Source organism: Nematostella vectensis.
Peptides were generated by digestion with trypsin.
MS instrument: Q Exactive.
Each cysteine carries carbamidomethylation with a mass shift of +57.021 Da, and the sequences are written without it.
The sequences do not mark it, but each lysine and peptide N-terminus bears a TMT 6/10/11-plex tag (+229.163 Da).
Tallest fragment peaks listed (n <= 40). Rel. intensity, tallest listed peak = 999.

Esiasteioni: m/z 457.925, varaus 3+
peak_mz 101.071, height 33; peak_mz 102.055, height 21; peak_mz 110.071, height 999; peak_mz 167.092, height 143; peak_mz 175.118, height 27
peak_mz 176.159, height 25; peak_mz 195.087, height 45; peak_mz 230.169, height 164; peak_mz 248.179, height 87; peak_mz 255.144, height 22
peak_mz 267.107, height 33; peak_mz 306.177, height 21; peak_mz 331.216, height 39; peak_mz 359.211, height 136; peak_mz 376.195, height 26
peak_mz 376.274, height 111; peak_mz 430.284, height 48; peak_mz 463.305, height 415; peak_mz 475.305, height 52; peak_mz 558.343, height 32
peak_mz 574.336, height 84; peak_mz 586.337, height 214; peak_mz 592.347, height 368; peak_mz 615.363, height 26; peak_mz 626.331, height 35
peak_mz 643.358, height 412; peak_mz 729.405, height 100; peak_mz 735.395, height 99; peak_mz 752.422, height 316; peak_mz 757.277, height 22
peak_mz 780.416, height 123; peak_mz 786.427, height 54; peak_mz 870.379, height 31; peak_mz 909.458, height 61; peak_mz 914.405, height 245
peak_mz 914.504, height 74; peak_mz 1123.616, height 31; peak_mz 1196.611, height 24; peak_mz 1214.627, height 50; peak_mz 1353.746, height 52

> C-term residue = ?
K (lysine).

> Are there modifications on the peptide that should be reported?
No.

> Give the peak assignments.
376.274 (y1); 463.305 (y2); 592.347 (y3); 729.405 (y4); 786.427 (y5); 359.211 (b1); 586.337 (b3); 643.358 (b4); 780.416 (b5); 909.458 (b6); 574.336 (y3-H2O); 626.331 (b4-NH3); 331.216 (a1); 430.284 (a2); 558.343 (a3); 615.363 (a4); 752.422 (a5); 167.092 (internal GH-CO); 195.087 (internal GH); 267.107 (internal HE); 101.071 (imm Q); 102.055 (imm E); 110.071 (imm H); 230.169 (whole tag)

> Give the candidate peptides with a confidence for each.
EVQGHESK
Estimated confidence: 99%

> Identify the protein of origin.
Gelsolin-like domain-containing protein (NEMVEDRAFT_v1g177729, A7RGU9), residues 129 to 136.

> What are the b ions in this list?
b1, b3, b4, b5 and b6.

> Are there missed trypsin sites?
Zero.

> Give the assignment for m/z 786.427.
At m/z 786.427: y5, corresponding to the last 5 residues (GHESK), charge 1+.